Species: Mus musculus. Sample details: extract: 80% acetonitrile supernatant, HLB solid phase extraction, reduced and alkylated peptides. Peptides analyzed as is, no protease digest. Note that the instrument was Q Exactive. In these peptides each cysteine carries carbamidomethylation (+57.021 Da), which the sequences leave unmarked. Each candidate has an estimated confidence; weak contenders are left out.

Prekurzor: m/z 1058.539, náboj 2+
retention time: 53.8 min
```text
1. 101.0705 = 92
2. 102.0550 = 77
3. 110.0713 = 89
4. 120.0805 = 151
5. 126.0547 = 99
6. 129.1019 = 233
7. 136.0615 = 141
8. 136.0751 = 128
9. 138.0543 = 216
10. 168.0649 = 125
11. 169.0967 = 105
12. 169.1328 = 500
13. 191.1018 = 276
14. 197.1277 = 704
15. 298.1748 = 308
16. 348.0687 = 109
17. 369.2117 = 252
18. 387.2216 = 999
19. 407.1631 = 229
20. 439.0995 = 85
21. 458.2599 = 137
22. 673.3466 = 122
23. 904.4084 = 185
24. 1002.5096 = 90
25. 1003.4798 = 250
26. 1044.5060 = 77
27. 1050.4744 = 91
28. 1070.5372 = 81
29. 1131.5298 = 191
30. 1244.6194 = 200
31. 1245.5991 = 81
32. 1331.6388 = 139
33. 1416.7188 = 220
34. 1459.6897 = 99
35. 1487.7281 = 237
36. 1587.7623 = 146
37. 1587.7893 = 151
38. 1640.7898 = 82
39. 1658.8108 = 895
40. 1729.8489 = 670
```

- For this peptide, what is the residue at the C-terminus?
  Alanine [A].

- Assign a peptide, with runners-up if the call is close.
  [Acetyl]-AEPSGSPVHVQLSQQAAPVTA 99%

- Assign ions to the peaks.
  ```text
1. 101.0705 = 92 Q immonium
2. 102.0550 = 77 E immonium
3. 110.0713 = 89 H immonium
4. 120.0805 = 151 unknown
5. 126.0547 = 99 unknown
6. 129.1019 = 233 unknown
7. 136.0615 = 141 unknown
8. 136.0751 = 128 unknown
9. 138.0543 = 216 unknown
10. 168.0649 = 125 unknown
11. 169.0967 = 105 int AP
12. 169.1328 = 500 int PV-CO
13. 191.1018 = 276 y2
14. 197.1277 = 704 int PV
15. 298.1748 = 308 int PVT
16. 348.0687 = 109 unknown
17. 369.2117 = 252 y4-H2O
18. 387.2216 = 999 y4
19. 407.1631 = 229 unknown
20. 439.0995 = 85 unknown
21. 458.2599 = 137 y5
22. 673.3466 = 122 unknown
23. 904.4084 = 185 b9
24. 1002.5096 = 90 unknown
25. 1003.4798 = 250 b10
26. 1044.5060 = 77 unknown
27. 1050.4744 = 91 unknown
28. 1070.5372 = 81 unknown
29. 1131.5298 = 191 b11
30. 1244.6194 = 200 b12
31. 1245.5991 = 81 unknown
32. 1331.6388 = 139 b13
33. 1416.7188 = 220 unknown
34. 1459.6897 = 99 b14
35. 1487.7281 = 237 unknown
36. 1587.7623 = 146 unknown
37. 1587.7893 = 151 b15
38. 1640.7898 = 82 b16-H2O
39. 1658.8108 = 895 b16
40. 1729.8489 = 670 b17
```

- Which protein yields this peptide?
  STE20/SPS1-related proline-alanine-rich protein kinase (Stk39, Q9Z1W9), residues 2 to 22.

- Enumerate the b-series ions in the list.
  b9, b10, b11, b12, b13, b14, b15, b16 and b17.

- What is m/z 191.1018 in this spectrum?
  The peak at m/z 191.1018 belongs to y2, i.e. the last 2 residues (TA), charge 1+.